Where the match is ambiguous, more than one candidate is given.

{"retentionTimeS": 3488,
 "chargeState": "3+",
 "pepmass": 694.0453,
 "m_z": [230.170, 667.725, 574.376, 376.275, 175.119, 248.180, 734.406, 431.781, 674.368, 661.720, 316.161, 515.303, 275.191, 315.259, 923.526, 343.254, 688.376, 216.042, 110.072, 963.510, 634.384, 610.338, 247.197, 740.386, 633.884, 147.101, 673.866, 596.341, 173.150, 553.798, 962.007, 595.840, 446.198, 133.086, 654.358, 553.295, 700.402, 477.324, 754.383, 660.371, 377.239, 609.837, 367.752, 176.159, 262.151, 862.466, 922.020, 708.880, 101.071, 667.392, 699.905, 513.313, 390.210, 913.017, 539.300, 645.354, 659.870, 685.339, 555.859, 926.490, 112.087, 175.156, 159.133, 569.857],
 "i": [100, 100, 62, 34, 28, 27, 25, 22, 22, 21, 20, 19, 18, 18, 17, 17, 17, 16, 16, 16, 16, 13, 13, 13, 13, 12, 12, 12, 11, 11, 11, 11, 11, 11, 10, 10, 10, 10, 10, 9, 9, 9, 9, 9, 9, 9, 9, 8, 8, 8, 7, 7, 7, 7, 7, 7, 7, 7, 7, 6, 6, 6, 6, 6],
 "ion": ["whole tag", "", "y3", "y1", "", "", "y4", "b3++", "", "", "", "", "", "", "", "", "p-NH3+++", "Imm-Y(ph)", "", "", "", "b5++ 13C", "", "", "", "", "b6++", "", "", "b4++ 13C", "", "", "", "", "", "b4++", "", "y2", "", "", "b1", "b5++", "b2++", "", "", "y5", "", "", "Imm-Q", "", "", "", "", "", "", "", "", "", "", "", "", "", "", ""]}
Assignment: (tmt)-FK(tmt)QY(ph)LQC(cam)PTK(tmt)
Conf.: almost certain
PTMs: a TMT 6/10/11-plex tag on the N-terminus, a TMT 6/10/11-plex tag on K2, phosphorylation on Y4, carbamidomethylation on C7 and a TMT 6/10/11-plex tag on K10
Theoretical neutral mass: 2079.1197 Da
Mass error: -2.7 ppm
Bonds covered: 9 of 9
From protein: SHC-transforming protein 3 (SHC3, Q92529)
Order taken from the database: none

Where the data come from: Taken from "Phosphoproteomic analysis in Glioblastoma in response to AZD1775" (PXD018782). The specimen is from Homo sapiens. Recorded for this sample: strain: patient-derived xenograft line GBM84; material: glioblastoma xenograft tumour tissue; health: glioblastoma; method: TMT10plex labelling. The proteins had been digested by trypsin. Precursor fragmentation: HCD.